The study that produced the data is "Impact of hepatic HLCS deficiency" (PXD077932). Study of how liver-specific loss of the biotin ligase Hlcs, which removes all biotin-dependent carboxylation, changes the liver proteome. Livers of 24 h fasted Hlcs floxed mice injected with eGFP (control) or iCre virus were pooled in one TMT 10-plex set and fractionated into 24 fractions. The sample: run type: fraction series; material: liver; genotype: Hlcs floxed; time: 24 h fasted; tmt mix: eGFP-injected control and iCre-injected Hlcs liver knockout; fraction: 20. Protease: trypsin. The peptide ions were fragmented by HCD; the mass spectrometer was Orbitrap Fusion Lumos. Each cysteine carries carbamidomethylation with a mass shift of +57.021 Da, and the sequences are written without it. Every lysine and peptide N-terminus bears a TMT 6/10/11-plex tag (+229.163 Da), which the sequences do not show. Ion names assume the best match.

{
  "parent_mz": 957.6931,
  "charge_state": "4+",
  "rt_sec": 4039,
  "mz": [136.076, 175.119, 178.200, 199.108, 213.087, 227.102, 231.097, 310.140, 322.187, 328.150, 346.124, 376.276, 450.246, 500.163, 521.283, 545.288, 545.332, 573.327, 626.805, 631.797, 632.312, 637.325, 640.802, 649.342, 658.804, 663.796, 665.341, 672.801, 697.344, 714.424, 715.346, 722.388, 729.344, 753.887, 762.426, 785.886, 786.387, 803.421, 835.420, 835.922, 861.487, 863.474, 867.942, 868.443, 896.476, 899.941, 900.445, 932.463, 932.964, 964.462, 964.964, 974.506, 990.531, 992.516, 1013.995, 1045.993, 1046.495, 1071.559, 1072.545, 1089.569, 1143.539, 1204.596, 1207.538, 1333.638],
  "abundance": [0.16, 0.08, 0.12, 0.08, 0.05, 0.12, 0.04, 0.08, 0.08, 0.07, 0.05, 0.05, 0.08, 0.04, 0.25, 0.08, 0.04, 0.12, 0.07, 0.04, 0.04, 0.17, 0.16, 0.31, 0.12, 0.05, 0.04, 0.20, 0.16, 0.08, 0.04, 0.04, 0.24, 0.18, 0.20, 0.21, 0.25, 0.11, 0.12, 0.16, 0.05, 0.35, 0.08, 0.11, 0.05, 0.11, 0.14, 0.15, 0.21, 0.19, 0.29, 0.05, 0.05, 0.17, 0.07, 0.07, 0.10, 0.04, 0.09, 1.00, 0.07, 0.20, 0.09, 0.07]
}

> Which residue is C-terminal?
Arginine (R)

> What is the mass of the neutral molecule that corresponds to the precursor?
Mass (neutral) 3826.743 Da, computed as (m/z − 1.00728) × 4.

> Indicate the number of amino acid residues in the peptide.
Residue count: 30.

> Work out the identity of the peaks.
175.119: y1; 322.187: y2; 450.246: y3; 521.283: y4; 649.342: y5; 762.426: y6; 863.474: y7; 992.516: y8; 1089.569: y9; 545.288: y9^2; 1204.596: y10; 1333.638: y11; 637.325: b3; 1207.538: b8; 672.801: b9^2; 729.344: b10^2; 785.886: b11^2; 835.420: b12^2; 899.941: b13^2; 964.462: b14^2; 1045.993: b15^2; 632.312: y5-17; 974.506: y8-18; 1071.559: y9-18; 1072.545: y9-17; 658.804: y11-17^2; 573.327: b3-64; 896.476: b6-64; 1143.539: b8-64; 663.796: b9-18^2; 199.108: PE-28 internal; 213.087: DP internal; 227.102: PE internal; 231.097: TE internal; 310.140: PET-18 internal; 328.150: PET internal; 346.124: DTE internal; 136.076: imm Y; 786.387: b11^2 iso1; 835.922: b12^2 iso1; 900.445: b13^2 iso1; 964.964: b14^2 iso1; 1046.495: b15^2 iso1

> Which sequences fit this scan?
M(+15.99)M(+15.99)LPPECSHLLVEEYMGDTEDPETLQAQFR
Match confidence: 0.99

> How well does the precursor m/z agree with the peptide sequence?
We calculate m/z 957.6923, so the error is +0.8 ppm.

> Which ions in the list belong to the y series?
y1, y2, y3, y4, y5, y6, y7, y8, y9, y10 and y11.